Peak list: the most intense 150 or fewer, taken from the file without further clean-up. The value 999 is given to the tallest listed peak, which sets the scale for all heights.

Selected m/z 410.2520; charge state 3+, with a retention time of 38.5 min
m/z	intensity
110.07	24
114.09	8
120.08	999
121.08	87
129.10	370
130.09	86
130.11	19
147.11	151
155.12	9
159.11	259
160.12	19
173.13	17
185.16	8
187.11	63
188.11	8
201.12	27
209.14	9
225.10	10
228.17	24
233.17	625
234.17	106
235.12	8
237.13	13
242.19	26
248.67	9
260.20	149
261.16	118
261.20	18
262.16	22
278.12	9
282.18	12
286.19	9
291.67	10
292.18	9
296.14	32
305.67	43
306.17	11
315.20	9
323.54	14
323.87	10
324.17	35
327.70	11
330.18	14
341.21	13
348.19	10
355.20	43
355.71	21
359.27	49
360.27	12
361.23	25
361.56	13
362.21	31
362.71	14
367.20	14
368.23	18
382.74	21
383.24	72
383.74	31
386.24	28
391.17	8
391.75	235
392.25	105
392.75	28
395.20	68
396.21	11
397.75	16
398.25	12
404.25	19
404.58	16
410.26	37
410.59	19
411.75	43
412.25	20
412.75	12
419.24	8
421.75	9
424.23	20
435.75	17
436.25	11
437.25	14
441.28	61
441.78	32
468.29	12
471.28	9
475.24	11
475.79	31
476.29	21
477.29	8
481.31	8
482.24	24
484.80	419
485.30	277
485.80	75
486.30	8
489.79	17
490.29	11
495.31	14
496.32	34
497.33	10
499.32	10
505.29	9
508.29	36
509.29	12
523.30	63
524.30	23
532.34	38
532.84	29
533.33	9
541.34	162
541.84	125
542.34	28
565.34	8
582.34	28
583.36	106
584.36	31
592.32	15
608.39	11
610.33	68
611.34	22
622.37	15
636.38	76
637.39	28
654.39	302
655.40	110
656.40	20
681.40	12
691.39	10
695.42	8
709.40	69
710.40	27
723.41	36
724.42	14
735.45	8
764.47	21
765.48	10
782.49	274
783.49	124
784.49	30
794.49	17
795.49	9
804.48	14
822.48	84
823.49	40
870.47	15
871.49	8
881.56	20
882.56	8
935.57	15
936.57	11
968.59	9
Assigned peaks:
* 147.11 = y1
* 260.20 = y2
* 359.27 = y3
* 496.32 = y4
* 248.67 = y4^2
* 583.36 = y5
* 654.39 = y6
* 327.70 = y6^2
* 782.49 = y7
* 391.75 = y7^2
* 881.56 = y8
* 441.28 = y8^2
* 968.59 = y9
* 484.80 = y9^2
* 323.54 = y9^3
* 541.34 = y10^2
* 361.23 = y10^3
* 261.16 = b2
* 348.19 = b3
* 435.75 = b8^2
* 129.10 = y1-H2O
* 130.09 = y1-NH3
* 242.19 = y2-H2O
* 636.38 = y6-H2O
* 764.47 = y7-H2O
* 382.74 = y7-H2O^2
* 383.24 = y7-NH3^2
* 475.79 = y9-H2O^2
* 532.34 = y10-H2O^2
* 330.18 = b3-H2O
* 233.17 = a2
* 404.25 = parent-H2O^3
* 159.11 = SV-CO internal
* 173.13 = LS-CO internal
* 187.11 = SV internal
* 201.12 = LS internal
* 209.14 = HV-CO internal
* 225.10 = SH internal
* 228.17 = VK internal
* 237.13 = HV internal
* 278.12 = ASH-H2O internal
* 296.14 = ASH internal
* 315.20 = SVK internal
* 324.17 = SHV internal
* 386.24 = SVKA internal
* 395.20 = ASHV internal
* 424.23 = KASH internal
* 437.25 = SHVL internal
* 110.07 = H immonium
* 120.08 = F immonium
* 121.08 = F immonium iso1
* 130.11 = y1-H2O iso1
* 160.12 = SV-CO internal iso1
* 188.11 = SV internal iso1
* 234.17 = a2 iso1
* 261.20 = y2 iso1
* 262.16 = b2 iso1
* 323.87 = y9^3 iso1
* 360.27 = y3 iso1
* 361.56 = y10^3 iso1
* 383.74 = y7-NH3^2 iso1
* 392.25 = y7^2 iso1
* 392.75 = y7^2 iso2
* 396.21 = ASHV internal iso1
* 404.58 = parent-H2O^3 iso1
* 436.25 = b8^2 iso1
* 441.78 = y8^2 iso1
* 476.29 = y9-H2O^2 iso1
* 485.30 = y9^2 iso1
* 485.80 = y9^2 iso2
* 486.30 = y9^2 iso3
* 497.33 = y4 iso1
* 532.84 = y10-H2O^2 iso1
* 533.33 = y10-H2O^2 iso2
* 541.84 = y10^2 iso1
* 542.34 = y10^2 iso2
* 584.36 = y5 iso1
* 637.39 = y6-H2O iso1
* 655.40 = y6 iso1
* 656.40 = y6 iso2
* 765.48 = y7-H2O iso1
* 783.49 = y7 iso1
* 784.49 = y7 iso2
* 882.56 = y8 iso1
Peptide: FLSVKASHVLK
How sure: 0.99
Modifications: none
Calculated monoisotopic mass: 1227.7339 Da
Precursor error: +0.2 ppm
Share of listed intensity explained: 84%
Bonds covered: 10 of 10
Organism: Homo sapiens
Measured neutral mass: 1227.734 Da
Residues whose order the peaks leave open: none

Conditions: The sample analysed here came from Homo sapiens. Proteins were digested with trypsin. How were the ions fragmented? By HCD.